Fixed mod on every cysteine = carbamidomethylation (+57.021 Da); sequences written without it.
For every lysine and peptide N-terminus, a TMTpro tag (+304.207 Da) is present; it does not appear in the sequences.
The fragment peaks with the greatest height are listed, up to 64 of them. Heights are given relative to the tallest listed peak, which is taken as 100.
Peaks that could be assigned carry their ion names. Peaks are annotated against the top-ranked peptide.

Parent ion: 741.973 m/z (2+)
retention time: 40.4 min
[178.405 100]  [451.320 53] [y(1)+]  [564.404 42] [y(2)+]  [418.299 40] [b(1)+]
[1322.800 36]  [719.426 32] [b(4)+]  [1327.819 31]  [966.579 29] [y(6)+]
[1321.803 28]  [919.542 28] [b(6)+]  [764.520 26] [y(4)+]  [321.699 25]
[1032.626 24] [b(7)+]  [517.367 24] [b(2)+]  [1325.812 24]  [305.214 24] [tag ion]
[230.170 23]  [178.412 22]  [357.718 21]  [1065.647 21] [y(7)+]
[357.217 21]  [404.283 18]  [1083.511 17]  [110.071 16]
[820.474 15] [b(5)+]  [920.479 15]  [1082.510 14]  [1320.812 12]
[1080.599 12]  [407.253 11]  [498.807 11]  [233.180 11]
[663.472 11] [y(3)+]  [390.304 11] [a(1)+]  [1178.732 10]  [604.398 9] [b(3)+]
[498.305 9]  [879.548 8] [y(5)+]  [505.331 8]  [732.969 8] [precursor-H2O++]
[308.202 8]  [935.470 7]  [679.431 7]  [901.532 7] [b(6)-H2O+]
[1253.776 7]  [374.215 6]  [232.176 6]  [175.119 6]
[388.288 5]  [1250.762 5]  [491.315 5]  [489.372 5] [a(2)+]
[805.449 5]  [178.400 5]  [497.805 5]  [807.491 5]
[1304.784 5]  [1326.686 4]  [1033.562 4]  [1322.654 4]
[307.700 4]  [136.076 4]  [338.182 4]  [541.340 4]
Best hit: LVSDTVLK
P(correct): 99%
Other possibilities: n/a
Elemental formula: C55[13C]14H121N11[15N]4O19; Monoisotopic mass: 1481.9314 Da; Share of listed intensity explained: 41%; Backbone bonds with an ion: 7 of 7; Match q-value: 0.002; Source protein: THO complex subunit 2 (THOC2, Q8NI27); Location: 117-124; Neutral mass: 1481.931 Da

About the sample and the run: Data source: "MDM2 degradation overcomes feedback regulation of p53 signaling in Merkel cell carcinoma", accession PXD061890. organism=Homo sapiens. The study tests whether degrading MDM2 (KTX-049, KT-253) activates p53 more potently than inhibiting it (DS-3032) in Merkel cell carcinoma. In this dataset, virus-positive MCC cell lines MKL-1 and WaGa were treated in triplicate with DMSO, KTX-049 or DS-3032 for 1 or 24 h. Their proteomes were profiled by TMT multiplexing, with each run being one fraction of a cell-line plex. Protease for the digest: trypsin. For these measurements the instrument was Orbitrap Fusion Lumos and fragmentation was done by HCD.